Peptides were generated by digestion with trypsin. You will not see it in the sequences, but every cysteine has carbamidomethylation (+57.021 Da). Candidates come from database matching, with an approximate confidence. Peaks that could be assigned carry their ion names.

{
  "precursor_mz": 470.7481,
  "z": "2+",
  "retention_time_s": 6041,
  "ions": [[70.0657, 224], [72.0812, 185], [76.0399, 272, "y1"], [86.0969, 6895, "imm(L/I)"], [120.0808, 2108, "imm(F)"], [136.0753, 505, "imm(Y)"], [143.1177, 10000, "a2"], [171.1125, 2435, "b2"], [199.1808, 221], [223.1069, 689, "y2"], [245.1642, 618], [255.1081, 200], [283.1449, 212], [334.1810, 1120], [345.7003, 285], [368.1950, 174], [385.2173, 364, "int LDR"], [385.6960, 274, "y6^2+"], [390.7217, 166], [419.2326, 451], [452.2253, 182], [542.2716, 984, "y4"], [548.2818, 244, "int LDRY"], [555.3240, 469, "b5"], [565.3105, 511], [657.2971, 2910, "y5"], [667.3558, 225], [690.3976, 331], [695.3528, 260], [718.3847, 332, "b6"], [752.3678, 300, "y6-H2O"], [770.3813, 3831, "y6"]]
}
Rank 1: GLLDRYFG (confidence 99%)
Elemental formula: C44H65N11O12; Monoisotopic mass: 939.4814 Da; Intensity explained: 86%; Cleavages seen: 6 of 7; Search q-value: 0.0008